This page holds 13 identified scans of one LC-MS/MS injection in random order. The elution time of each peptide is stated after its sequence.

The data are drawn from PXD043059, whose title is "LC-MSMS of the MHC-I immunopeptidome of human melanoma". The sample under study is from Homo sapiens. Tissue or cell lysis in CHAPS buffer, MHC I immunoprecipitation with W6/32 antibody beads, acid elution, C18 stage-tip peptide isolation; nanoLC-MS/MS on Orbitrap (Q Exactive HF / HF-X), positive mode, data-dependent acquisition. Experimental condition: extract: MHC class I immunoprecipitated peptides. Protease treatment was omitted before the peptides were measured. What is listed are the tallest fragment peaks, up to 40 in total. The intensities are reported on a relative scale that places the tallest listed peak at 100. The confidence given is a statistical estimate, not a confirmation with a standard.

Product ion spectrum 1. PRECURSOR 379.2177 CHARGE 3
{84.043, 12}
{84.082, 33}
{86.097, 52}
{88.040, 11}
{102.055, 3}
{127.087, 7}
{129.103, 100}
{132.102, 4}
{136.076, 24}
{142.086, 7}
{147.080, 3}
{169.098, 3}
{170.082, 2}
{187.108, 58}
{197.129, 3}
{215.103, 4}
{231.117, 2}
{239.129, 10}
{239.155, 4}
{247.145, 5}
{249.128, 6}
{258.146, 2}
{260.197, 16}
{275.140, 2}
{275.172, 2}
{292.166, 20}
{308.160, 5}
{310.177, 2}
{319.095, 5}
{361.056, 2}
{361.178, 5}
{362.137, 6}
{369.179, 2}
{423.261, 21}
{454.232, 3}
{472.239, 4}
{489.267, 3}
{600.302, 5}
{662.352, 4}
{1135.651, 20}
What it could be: {"DVKEQIYKL": "99%"}
Fragment assignments: {"187.108": "a2+", "86.097": "immonium L/I", "84.082": "immonium K-NH3", "136.076": "immonium Y", "423.261": "y3+", "292.166": "internal YK", "260.197": "y2+", "84.043": "immonium E-H2O", "88.040": "a1+", "600.302": "b5+", "132.102": "y1+", "215.103": "b2+", "472.239": "b4+", "102.055": "immonium E", "454.232": "b4-H2O+", "258.146": "internal KE"}
Recorded at 60.0 min

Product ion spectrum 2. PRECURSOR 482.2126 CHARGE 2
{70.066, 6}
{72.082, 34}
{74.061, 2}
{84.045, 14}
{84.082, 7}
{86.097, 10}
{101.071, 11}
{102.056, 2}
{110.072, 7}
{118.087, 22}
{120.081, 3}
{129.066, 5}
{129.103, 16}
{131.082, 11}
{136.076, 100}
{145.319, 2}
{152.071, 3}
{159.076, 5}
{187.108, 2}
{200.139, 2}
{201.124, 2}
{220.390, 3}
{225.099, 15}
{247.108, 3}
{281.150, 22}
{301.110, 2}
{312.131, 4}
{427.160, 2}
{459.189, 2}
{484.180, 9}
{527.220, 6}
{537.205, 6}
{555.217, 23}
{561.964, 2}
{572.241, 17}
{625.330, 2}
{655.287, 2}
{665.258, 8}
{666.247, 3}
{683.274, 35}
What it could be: {"SHSDGAQYV": "99%"}
Fragment assignments: {"136.076": "immonium Y", "683.274": "b7+", "72.082": "immonium V", "555.217": "b6+", "118.087": "y1+", "281.150": "y2+", "225.099": "b2+", "84.045": "immonium Q-NH3", "101.071": "immonium Q", "484.180": "b5+", "665.258": "b7-H2O+", "110.072": "immonium H", "527.220": "a6+", "537.205": "b6-H2O+", "129.066": "internal GA", "312.131": "b3+", "666.247": "b7-NH3+", "427.160": "b4+"}
Recorded at 31.8 min

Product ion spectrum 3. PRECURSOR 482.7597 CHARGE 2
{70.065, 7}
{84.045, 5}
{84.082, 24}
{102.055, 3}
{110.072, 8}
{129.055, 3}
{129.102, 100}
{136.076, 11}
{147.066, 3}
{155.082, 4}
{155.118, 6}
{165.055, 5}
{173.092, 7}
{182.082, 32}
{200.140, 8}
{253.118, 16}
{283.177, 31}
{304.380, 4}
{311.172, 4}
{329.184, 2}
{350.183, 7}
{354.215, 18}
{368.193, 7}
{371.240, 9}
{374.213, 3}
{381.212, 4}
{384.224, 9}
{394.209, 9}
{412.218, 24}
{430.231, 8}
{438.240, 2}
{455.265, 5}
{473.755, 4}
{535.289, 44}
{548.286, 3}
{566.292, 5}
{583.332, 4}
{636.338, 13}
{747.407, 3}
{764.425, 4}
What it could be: {"EAKTPGKAY": "99%"}
Fragment assignments: {"535.289": "y5+", "182.082": "y1+", "283.177": "internal PGK", "84.082": "immonium K-NH3", "412.218": "b4-H2O+", "354.215": "internal PGKA", "253.118": "y2+", "636.338": "y6+", "136.076": "immonium Y", "384.224": "internal KTPG", "430.231": "b4+", "200.140": "internal AK", "173.092": "a2+", "70.065": "immonium P", "566.292": "b6-H2O+", "84.045": "immonium E-H2O", "311.172": "b3-H2O+", "155.082": "internal PG", "764.425": "y7+", "381.212": "y3+", "473.755": "p-H2O++", "102.055": "a1+", "747.407": "y7-NH3+", "438.240": "y4+", "329.184": "b3+"}
Recorded at 19.0 min

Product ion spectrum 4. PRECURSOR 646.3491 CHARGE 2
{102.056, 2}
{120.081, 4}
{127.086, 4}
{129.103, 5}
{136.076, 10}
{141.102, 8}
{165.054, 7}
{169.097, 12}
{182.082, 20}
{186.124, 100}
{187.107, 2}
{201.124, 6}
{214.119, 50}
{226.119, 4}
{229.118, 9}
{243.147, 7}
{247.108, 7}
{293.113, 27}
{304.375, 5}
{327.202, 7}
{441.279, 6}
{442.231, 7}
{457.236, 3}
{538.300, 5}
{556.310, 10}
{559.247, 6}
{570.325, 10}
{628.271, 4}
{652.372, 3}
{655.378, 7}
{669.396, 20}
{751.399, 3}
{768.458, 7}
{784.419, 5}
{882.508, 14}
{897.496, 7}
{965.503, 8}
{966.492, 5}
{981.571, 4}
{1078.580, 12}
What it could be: {"NVIDVNKVVEY": "99%"}
Fragment assignments: {"186.124": "a2+", "214.119": "b2+", "293.113": "y2-H2O+", "182.082": "y1+", "882.508": "b8+", "1078.580": "y9+", "136.076": "immonium Y", "229.118": "internal ID", "965.503": "y8+", "442.231": "b4+", "243.147": "internal NK", "327.202": "b3+", "201.124": "internal ID-CO", "441.279": "internal VNKV", "981.571": "b9+", "751.399": "y6+", "102.056": "immonium E"}
Recorded at 73.0 min

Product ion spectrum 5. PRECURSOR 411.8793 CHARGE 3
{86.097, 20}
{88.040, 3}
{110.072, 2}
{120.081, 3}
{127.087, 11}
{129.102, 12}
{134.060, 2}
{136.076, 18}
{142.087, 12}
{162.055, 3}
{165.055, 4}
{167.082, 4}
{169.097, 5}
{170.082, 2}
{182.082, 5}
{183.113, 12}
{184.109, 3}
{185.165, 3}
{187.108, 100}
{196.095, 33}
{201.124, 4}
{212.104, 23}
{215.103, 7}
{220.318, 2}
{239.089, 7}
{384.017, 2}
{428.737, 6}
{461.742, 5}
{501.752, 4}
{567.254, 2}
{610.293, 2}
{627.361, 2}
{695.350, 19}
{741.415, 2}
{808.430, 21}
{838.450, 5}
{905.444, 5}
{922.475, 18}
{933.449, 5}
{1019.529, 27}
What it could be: {"DVPNIKRNDY": "99%"}
Fragment assignments: {"187.108": "a2+", "1019.529": "y8+", "212.104": "internal PN", "808.430": "y6+", "86.097": "immonium L/I", "695.350": "y5+", "136.076": "immonium Y", "922.475": "y7+", "215.103": "b2+", "905.444": "y7-NH3+", "461.742": "y7++", "182.082": "y1+", "501.752": "y8-NH3++", "184.109": "internal PN-CO", "88.040": "a1+", "567.254": "y4+"}
Recorded at 42.9 min

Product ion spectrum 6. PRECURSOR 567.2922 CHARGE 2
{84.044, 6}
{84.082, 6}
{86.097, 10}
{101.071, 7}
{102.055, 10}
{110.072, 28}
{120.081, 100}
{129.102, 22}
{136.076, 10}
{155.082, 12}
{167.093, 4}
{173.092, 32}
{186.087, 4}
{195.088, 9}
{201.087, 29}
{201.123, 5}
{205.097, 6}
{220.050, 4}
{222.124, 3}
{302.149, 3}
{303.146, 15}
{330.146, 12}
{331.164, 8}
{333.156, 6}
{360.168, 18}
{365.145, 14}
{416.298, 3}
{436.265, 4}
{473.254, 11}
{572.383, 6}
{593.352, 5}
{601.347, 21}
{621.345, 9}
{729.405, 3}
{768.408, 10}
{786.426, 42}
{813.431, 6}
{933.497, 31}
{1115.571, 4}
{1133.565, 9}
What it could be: {"EAFGQKIGHF": "99%"}
Fragment assignments: {"120.081": "immonium F", "786.426": "y7+", "173.092": "a2+", "933.497": "y8+", "201.087": "b2+", "110.072": "immonium H", "601.347": "y5+", "360.168": "y3+", "303.146": "y2+", "330.146": "b3-H2O+", "473.254": "y4+", "86.097": "immonium L/I", "102.055": "a1+", "195.088": "internal GH", "101.071": "immonium Q", "813.431": "b8-H2O+", "333.156": "internal FGQ", "84.044": "immonium E-H2O", "205.097": "internal FG", "84.082": "immonium K-NH3", "167.093": "internal GH-CO", "186.087": "internal GQ", "436.265": "internal KIGH", "729.405": "y6+"}
Recorded at 56.1 min

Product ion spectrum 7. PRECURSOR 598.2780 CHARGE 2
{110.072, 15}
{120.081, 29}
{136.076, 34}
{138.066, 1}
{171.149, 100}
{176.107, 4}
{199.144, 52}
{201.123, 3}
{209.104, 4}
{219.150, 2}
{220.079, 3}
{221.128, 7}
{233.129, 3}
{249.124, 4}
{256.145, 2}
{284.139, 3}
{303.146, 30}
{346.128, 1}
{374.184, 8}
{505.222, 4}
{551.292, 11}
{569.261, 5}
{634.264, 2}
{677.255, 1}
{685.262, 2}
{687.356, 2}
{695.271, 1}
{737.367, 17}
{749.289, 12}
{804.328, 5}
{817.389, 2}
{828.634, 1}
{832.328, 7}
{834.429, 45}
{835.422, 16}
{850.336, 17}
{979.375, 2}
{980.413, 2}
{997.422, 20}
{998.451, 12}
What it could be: {"VVFTDEMAHF": "99%"}
Fragment assignments: {"171.149": "a2+", "199.144": "b2+", "303.146": "y2+", "120.081": "immonium F", "997.422": "y8+", "850.336": "y7+", "110.072": "immonium H", "749.289": "y6+", "374.184": "y3+", "832.328": "y7-H2O+", "221.128": "internal FT-CO", "209.104": "internal AH", "505.222": "y4+", "249.124": "internal FT", "634.264": "y5+"}
Recorded at 82.1 min

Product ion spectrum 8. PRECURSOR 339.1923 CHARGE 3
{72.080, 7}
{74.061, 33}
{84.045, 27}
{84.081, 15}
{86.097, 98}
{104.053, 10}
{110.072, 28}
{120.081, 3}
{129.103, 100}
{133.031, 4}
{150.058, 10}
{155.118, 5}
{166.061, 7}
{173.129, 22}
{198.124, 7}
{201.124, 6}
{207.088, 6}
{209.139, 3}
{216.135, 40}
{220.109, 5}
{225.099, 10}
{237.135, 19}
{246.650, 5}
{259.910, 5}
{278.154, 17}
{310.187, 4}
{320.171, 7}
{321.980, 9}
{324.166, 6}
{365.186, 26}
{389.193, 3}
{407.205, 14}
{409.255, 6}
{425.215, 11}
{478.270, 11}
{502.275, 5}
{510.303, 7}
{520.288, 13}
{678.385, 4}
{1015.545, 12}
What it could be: {"TVHSIISKM": "99%"}
Fragment assignments: {"86.097": "immonium L/I", "216.135": "internal SK", "74.061": "a1+", "110.072": "immonium H", "365.186": "y3+", "173.129": "a2+", "237.135": "internal VH", "278.154": "y2+", "84.081": "immonium K-NH3", "407.205": "b4-H2O+", "520.288": "b5-H2O+", "425.215": "b4+", "478.270": "y4+", "150.058": "y1+", "225.099": "internal HS", "104.053": "immonium M", "72.080": "immonium V", "320.171": "b3-H2O+", "198.124": "internal SK-H2O", "201.124": "b2+", "324.166": "internal VHS", "207.088": "internal HS-H2O", "678.385": "y6+", "310.187": "a3+", "209.139": "internal VH-CO"}
Recorded at 48.7 min

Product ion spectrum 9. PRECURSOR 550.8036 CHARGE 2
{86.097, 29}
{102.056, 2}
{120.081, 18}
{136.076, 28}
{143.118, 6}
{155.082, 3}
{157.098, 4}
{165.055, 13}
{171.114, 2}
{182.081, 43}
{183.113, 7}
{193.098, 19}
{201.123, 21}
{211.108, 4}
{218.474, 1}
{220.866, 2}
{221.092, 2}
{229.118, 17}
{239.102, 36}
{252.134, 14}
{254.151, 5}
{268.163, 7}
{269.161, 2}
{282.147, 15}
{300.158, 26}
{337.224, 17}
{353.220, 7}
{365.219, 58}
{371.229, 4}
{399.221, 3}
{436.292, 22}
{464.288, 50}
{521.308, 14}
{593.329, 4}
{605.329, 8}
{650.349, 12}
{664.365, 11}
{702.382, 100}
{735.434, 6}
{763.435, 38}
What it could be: {"EVAVPPGLVGY": "99%"}
Fragment assignments: {"702.382": "y7+", "365.219": "internal AVPP", "464.288": "internal PPGLV", "182.081": "y1+", "763.435": "b8+", "239.102": "y2+", "86.097": "immonium L/I", "136.076": "immonium Y", "300.158": "b3+", "201.123": "a2+", "229.118": "b2+", "282.147": "b3-H2O+", "521.308": "internal PPGLVG", "252.134": "internal PPG", "650.349": "b7+", "605.329": "y6+", "268.163": "internal AVP", "143.118": "internal VA-CO", "735.434": "a8+", "593.329": "b6+", "371.229": "a4+", "157.098": "internal VG", "211.108": "b2-H2O+", "155.082": "internal PG", "399.221": "b4+", "221.092": "y2-H2O+", "102.056": "a1+", "171.114": "internal VA"}
Recorded at 88.0 min

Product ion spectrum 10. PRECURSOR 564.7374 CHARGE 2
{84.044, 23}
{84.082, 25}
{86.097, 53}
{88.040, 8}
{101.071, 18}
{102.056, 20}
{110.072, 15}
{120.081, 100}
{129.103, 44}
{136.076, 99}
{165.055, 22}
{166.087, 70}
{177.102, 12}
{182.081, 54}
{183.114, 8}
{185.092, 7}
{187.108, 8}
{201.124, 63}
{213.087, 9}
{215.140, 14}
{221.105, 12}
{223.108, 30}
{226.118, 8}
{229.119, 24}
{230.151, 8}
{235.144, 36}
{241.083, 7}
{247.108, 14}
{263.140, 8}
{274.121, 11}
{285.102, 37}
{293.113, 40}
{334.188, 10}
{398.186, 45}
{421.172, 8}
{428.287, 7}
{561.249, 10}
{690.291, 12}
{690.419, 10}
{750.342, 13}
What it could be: {"M[Oxidation]HIYETDGF": "99%"}
Fragment assignments: {"120.081": "immonium F", "136.076": "immonium Y", "166.087": "y1+", "86.097": "immonium L/I", "398.186": "b3+", "293.113": "internal YE", "285.102": "b2+", "223.108": "y2+", "84.044": "immonium E-H2O", "102.056": "immonium E", "110.072": "immonium H", "690.291": "b5+", "221.105": "b2-CH4SO+", "561.249": "b4+", "334.188": "b3-CH4SO+", "88.040": "immonium D", "421.172": "y4-H2O+"}
Recorded at 56.5 min

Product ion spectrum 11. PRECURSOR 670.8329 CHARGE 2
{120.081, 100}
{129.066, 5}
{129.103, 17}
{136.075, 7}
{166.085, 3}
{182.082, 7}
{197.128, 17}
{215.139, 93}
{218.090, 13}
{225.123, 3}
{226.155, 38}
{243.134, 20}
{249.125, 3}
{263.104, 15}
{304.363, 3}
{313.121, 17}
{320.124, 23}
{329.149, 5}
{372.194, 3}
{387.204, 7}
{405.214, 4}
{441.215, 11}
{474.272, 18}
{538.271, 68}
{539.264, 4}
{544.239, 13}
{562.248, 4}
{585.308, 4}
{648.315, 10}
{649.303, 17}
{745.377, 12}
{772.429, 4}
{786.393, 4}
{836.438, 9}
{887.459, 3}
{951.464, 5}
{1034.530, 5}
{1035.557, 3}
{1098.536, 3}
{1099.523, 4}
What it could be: {"EIFDGIQPKM[Oxidation]F": "99%"}
Fragment assignments: {"120.081": "immonium F", "215.139": "a2+", "538.271": "y4+", "226.155": "internal PK", "320.124": "internal FDG", "243.134": "b2+", "474.272": "y4-CH4SO+", "649.303": "y5-NH3+", "313.121": "y2+", "263.104": "internal FD", "544.239": "b5-H2O+", "441.215": "y3+", "836.438": "y7+", "951.464": "y8+", "1034.530": "y9-CH4SO+", "562.248": "b5+", "1098.536": "y9+", "887.459": "y8-CH4SO+", "225.123": "b2-H2O+", "166.085": "y1+", "249.125": "y2-CH4SO+", "372.194": "b3-H2O+"}
Recorded at 80.8 min

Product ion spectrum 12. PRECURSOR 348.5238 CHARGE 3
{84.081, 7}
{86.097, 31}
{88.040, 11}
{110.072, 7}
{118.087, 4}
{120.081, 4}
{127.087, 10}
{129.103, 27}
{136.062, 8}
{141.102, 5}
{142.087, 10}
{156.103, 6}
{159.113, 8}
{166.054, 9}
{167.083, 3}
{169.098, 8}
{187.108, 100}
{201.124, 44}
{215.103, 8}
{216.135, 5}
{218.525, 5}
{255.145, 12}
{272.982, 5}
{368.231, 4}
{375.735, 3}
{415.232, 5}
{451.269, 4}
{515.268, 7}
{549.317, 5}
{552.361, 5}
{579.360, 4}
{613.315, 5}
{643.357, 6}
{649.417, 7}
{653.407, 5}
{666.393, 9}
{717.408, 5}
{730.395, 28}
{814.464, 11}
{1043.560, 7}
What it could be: {"DVVSKM[Oxidation]LHV": "99%"}
Fragment assignments: {"187.108": "a2+", "86.097": "immonium L/I", "730.395": "y6+", "255.145": "y2+", "88.040": "a1+", "666.393": "y6-CH4SO+", "215.103": "b2+", "515.268": "y4+", "110.072": "immonium H", "1043.560": "p+", "84.081": "immonium K-NH3", "643.357": "y5+", "415.232": "y7++", "216.135": "internal SK", "118.087": "y1+", "451.269": "y4-CH4SO+", "579.360": "y5-CH4SO+", "368.231": "y3+"}
Recorded at 52.0 min

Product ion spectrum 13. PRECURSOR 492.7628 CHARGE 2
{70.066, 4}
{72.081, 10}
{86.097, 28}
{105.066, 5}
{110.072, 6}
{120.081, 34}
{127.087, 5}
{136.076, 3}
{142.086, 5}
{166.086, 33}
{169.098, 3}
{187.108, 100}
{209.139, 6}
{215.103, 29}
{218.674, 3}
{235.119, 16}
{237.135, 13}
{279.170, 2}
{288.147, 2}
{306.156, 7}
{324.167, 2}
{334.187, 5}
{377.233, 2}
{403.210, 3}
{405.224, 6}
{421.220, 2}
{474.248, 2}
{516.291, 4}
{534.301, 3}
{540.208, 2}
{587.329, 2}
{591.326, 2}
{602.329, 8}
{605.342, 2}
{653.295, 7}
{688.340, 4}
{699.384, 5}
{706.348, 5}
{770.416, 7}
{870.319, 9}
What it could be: {"DVAPHVSLF": "99%"}
Fragment assignments: {"187.108": "a2+", "120.081": "immonium F", "166.086": "y1+", "215.103": "b2+", "86.097": "immonium L/I", "235.119": "internal PH", "237.135": "internal HV", "72.081": "immonium V", "602.329": "y5+", "770.416": "y7+", "306.156": "internal APH", "209.139": "internal HV-CO", "405.224": "internal VAPH", "110.072": "immonium H", "706.348": "b7+", "334.187": "internal PHV", "699.384": "y6+", "688.340": "b7-H2O+", "70.066": "immonium P", "169.098": "internal AP", "534.301": "internal PHVSL", "421.220": "internal PHVS", "324.167": "internal HVS", "279.170": "y2+"}
Recorded at 83.3 min